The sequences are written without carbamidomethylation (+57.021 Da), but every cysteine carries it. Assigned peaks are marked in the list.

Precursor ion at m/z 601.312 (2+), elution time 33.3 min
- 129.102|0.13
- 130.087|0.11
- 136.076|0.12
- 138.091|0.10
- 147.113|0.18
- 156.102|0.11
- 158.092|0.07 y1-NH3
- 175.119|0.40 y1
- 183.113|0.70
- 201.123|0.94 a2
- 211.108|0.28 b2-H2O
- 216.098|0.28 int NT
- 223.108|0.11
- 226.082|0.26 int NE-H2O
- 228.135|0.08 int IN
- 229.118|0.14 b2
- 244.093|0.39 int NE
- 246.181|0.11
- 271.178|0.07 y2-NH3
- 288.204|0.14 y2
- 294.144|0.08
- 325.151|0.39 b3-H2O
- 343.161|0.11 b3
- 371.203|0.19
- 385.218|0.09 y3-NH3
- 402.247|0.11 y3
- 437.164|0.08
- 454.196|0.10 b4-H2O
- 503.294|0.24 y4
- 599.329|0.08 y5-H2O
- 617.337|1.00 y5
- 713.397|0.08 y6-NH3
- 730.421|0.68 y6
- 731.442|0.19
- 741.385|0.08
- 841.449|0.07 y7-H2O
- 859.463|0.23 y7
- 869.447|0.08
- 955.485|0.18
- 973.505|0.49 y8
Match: EVNEINTNLR
How sure: 0.99
Molecular formula: C49H84N16O19
Monoisotopic mass: 1200.6099 Da
Backbone bonds with an ion: 8 of 9
Protein: UPF0325 protein PMI2289 (PMI2289, B4F2D7)
Residues: 68-77
Precursor neutral mass: 1200.609 Da
Order not fixed by the main ion series: E1-V2

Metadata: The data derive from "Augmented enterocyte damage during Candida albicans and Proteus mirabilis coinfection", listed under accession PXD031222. The study covers Candida albicans and Proteus mirabilis HI4320. Recorded for this sample: strain: HI4320; medium: KBM cell culture medium; treatment: none (unconditioned medium); time: 5 h. The proteins had been digested by trypsin. Data were collected on Q Exactive HF.